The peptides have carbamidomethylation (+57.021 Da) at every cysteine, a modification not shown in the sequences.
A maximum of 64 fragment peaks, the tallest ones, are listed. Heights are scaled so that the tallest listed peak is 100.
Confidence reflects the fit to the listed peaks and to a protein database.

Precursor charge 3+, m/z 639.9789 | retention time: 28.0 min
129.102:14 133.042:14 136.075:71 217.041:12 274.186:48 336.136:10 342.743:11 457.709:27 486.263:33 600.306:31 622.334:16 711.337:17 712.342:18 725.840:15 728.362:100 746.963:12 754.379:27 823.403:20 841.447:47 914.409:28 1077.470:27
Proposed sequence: LRDPTGNCYIQNPDVR
Chance of being right: 0.90
Modifications: only the fixed ones
Molecular formula: C80H128N26O27S
Mass error: -0.7 ppm
Matched intensity: 79%
Protein match: Zinc finger protein ZPR1 homolog (W03F9.1, O16999)
Location: 173-188
Matched peaks: imm. C(cam) = 133.042; imm. Y = 136.075; y2 = 274.186; b8^2 = 457.709; y4 = 486.263; y5 = 600.306; y6-NH3 = 711.337; y6 = 728.362; b7 = 754.379; y7 = 841.447; b8 = 914.409; b9 = 1077.470

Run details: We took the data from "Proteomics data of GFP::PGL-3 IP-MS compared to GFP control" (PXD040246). Sample species: Caenorhabditis elegans. Recorded for this sample: material: embryos; treatment: heat stress (26 °C); extract: GFP-Trap immunoprecipitation. The proteins had been digested by trypsin. Recorded with HCD fragmentation (instrument: Orbitrap Exploris 480).